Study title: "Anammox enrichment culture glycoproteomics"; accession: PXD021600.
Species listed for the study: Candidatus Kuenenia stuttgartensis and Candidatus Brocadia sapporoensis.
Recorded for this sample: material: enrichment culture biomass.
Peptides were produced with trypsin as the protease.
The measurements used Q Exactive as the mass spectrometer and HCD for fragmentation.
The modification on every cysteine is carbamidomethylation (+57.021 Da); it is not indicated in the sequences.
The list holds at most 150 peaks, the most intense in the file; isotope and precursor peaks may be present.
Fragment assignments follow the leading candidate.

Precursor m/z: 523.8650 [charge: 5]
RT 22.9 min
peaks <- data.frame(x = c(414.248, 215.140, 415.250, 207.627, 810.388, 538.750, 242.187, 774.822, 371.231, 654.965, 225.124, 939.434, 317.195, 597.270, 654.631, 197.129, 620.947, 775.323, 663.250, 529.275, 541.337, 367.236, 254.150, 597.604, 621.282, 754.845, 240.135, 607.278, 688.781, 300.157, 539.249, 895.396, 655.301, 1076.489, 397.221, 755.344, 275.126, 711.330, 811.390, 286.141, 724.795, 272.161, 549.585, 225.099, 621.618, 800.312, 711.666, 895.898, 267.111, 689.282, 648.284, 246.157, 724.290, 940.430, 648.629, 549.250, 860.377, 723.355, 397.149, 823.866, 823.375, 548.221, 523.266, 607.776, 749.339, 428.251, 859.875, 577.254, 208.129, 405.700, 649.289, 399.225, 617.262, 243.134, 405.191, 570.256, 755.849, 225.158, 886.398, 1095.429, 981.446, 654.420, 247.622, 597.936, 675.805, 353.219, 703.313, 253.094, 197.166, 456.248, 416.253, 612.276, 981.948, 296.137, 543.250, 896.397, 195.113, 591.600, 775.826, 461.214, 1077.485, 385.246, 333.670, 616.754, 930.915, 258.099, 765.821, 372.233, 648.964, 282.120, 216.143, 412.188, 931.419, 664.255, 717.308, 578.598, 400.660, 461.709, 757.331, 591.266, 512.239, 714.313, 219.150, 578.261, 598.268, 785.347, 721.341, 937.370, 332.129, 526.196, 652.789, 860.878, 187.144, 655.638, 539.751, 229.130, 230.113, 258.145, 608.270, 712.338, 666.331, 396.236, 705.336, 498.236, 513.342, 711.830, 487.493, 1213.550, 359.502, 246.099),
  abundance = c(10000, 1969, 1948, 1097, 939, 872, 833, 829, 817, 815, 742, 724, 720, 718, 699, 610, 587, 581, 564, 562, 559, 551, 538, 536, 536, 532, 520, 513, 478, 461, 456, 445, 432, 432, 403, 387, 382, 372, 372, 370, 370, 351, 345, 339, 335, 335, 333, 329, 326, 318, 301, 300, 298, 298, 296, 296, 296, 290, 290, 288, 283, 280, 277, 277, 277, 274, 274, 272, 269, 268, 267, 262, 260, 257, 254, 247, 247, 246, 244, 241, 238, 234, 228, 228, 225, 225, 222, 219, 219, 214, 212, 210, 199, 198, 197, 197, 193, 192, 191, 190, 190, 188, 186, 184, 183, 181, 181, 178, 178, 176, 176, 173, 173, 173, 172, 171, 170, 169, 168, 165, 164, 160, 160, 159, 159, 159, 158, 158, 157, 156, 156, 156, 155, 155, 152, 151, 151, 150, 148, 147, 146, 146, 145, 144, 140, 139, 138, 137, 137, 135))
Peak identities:
  187.144 int IT-CO
  197.129 int IT-H2O
  207.627 y4^2+
  208.129 y4^2+ M+1
  215.140 int IT
  216.143 int IT M+1
  225.099 int SH
  225.124 int EL-H2O
  225.158 b2-NH3
  229.130 y2-NH3
  230.113 int TAG
  240.135 int PAA
  242.187 b2
  243.134 int EL
  246.157 y2
  253.094 int HD
  254.150 int GIT-H2O
  258.145 int KE
  267.111 int HE
  272.161 int GIT
  275.126 int HH
  282.120 int GSH
  296.137 int HSA
  300.157 int ELG
  317.195 y3
  333.670 y6^2+
  353.219 b3-H2O
  359.502 y10^3+
  371.231 b3
  372.233 b3 M+1
  385.246 int LGIT
  396.236 y4-H2O
  397.149 int SGHD
  397.221 y4-NH3
  405.191 y11^3+
  405.700 y8^2+
  412.188 int HHH
  414.248 y4
  415.250 y4 M+1
  416.253 y4 M+2
  428.251 int KELG
  461.214 y9-H2O^2+
  461.709 y9-NH3^2+
  513.342 a5
  529.275 y5
  538.750 y10^2+
  539.249 y10^2+ M+1
  539.751 y10^2+ M+2
  541.337 b5
  549.250 y15^3+
  549.585 y15^3+ M+1
  597.270 y17^3+
  597.604 y17^3+ M+1
  597.936 y17^3+ M+2
  598.268 y17^3+ M+3
  607.278 y11^2+
  607.776 y11^2+ M+1
  620.947 y18^3+
  621.282 y18^3+ M+1
  621.618 y18^3+ M+2
  654.420 b6
  654.631 y19^3+
  654.965 y19^3+ M+1
  655.301 y19^3+ M+2
  655.638 y19^3+ M+3
  666.331 y6
  675.805 y12^2+
  711.330 y13^2+
  711.830 y13^2+ M+1
  712.338 y13^2+ M+2
  723.355 y7
  754.845 y14^2+
  755.344 y14^2+ M+1
  755.849 y14^2+ M+2
  810.388 y8
  811.390 y8 M+1
  823.375 y15^2+
  886.398 y17-H2O^2+
  895.396 y17^2+
  895.898 y17^2+ M+1
  896.397 y17^2+ M+2
  930.915 y18^2+
  931.419 y18^2+ M+1
  939.434 y9
  940.430 y9 M+1
  981.446 y19^2+
  981.948 y19^2+ M+1
  1076.489 y10
  1077.485 y10 M+1
  1213.550 y11
Proposed sequence: LKELGITAGSHSAHHHESGHDPAAR
Probability: 0.99
Mods: none
Elemental formula: C110H171N39O36
Intensity explained: 75%
Bonds covered: 20 of 24
Observed mass: 2614.289 Da
Residues whose order the peaks leave open: L1-K2, L4-G5, G9-S10, A24-R25